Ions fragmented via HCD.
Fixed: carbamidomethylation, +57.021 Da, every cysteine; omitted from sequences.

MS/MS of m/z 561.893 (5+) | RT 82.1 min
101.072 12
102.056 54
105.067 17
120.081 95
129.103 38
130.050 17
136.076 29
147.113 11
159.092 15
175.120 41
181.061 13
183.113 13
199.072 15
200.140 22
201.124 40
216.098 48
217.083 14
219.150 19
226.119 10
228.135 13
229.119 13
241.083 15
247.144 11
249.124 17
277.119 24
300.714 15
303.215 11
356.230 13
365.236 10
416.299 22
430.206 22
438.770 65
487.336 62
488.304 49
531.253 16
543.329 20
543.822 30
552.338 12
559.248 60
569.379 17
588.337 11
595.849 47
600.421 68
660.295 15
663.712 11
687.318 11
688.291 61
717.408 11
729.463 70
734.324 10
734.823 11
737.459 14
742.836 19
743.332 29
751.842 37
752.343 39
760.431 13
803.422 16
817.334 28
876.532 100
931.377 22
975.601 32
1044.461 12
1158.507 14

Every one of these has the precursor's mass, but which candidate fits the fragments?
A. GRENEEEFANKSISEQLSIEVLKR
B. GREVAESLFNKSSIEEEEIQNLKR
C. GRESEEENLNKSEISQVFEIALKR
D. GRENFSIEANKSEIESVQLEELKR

It is C, GRESEEENLNKSEISQVFEIALKR. Counting the matched b and y ions gives 5 for A, 3 for B, 25 for C and 3 for D.

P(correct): 99%
Matched peaks:
876.532 y7
120.081 Imm-F
729.463 y6
600.421 y5
438.770 y7 2+
487.336 y4
688.291 b6
559.248 b5
102.056 Imm-E
488.304 y8 2+
216.098 SQ internal
595.849 y10 2+
175.120 y1
201.124 IS internal
752.343 b13 2+ isotope
751.842 b13 2+
975.601 y8
543.822 y9-NH3 2+
743.332 b13-NH3 2+
817.334 b7
277.119 FE internal
430.206 b4
416.299 y3
931.377 b8
200.140 y3-NH3 2+
543.329 y9-H2O 2+
219.150 VF-CO internal
742.836 b13-H2O 2+
249.124 FE-CO internal
531.253 a5
199.072 ES-H2O internal
660.295 a6
300.714 y5 2+
1158.507 b10
217.083 ES internal
228.135 NL internal
183.113 IS-H2O internal
356.230 y6-H2O 2+
760.431 y13 2+
101.072 Imm-Q
552.338 y9 2+
1044.461 b9
303.215 y2
247.144 VF internal
687.318 b12 2+
663.712 y17 3+
365.236 y6 2+